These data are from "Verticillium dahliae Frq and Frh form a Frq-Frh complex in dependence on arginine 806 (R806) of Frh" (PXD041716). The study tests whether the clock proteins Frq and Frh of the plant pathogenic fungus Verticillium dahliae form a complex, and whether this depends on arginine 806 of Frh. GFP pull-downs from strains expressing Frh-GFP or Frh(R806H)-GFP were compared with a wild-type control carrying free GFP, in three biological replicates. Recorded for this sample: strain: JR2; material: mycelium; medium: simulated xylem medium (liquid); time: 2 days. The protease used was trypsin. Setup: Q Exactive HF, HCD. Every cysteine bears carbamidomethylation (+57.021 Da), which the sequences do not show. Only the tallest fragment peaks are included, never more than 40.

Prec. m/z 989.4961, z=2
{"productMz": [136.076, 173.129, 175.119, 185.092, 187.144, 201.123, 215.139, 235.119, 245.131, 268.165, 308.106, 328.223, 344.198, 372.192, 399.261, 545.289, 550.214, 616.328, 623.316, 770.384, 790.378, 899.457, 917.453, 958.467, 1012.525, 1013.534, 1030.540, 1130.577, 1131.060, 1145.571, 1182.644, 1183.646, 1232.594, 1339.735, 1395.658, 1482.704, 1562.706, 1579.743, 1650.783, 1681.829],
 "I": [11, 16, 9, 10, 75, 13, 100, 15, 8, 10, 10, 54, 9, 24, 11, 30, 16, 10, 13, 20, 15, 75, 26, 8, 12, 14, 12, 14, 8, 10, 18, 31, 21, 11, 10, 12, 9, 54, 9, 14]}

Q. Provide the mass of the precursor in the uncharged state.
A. (m/z − 1.00728) × 2 = 1976.978 Da.

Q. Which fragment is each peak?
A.
b2: 215.139
a2: 187.144
y13: 1579.743
b3: 328.223
y7: 917.453
y10: 1232.594
y6: 770.384
int. PSYSD: 550.214
y13^2: 790.378
y8-H2O iso1: 1013.534
y5: 623.316
y12: 1482.704
y8: 1030.540
y8-H2O: 1012.525
b4: 399.261
Y immonium: 136.076
int. PS: 185.092
y11: 1395.658
y9: 1145.571
y13-NH3: 1562.706
y14: 1650.783

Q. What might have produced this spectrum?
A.
1. TIIAPSYSDIFFNNTFK [99%]

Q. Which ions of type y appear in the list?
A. y5, y6, y7, y8, y9, y10, y11, y12, y13 and y14.

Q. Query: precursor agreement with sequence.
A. That is an error of -5.4 ppm, since the calculated m/z is 989.5015.